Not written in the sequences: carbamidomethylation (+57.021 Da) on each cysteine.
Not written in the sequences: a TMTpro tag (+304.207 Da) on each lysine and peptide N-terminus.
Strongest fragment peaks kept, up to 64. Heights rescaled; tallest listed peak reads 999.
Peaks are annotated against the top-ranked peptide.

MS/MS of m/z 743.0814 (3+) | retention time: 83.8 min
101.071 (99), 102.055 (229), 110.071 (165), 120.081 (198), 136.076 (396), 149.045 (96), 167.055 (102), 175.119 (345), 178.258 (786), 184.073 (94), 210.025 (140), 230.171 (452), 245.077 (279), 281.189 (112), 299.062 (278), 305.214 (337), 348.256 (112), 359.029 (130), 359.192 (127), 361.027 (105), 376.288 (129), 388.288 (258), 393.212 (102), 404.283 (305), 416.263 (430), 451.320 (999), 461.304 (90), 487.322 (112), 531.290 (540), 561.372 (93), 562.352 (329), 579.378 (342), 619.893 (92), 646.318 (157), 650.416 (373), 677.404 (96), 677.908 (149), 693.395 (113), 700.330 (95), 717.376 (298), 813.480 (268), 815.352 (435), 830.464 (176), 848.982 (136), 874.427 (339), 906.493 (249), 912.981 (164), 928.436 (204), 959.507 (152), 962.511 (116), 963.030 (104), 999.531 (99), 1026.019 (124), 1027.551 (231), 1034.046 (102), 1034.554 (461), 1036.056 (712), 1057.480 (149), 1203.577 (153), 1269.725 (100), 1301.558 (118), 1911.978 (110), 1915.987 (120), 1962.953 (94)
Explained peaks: 175.119 -> y1 +R, 416.263 -> y3 +LQ, 531.290 -> y4 +D, 646.318 -> y5 +D, 874.427 -> y7 +VE, 404.283 -> b1 +V, 562.352 -> b3 +TG, 693.395 -> b4 +M, 619.893 -> b6++ +LK, 677.404 -> b7++ +D, 848.982 -> b10++ +VED, 906.493 -> b11++ +D, 963.030 -> b12++ +L, 487.322 -> b2-H2O, 376.288 -> a1, 101.071 -> Imm-Q, 102.055 -> Imm-E, 305.214 -> intact tag, 677.908 -> b7++ isotope
Shortlist:
- VTGMLKDVEDDLQR - very strong
PTMs: only the fixed ones
Molecular formula: C83[13C]14H165N21[15N]4O31S
Monoisotopic mass: 2226.2175 Da
Precursor error: +2.2 ppm
Bond coverage: 10 of 13
Protein's organism: Mus musculus
Precursor neutral mass: 2226.222 Da

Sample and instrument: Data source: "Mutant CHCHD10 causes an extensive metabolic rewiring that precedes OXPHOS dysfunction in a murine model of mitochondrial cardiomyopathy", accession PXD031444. The sample was obtained from Mus musculus. Experimental condition: material: heart. Digested with trypsin. Measured on Orbitrap Fusion Lumos (HCD).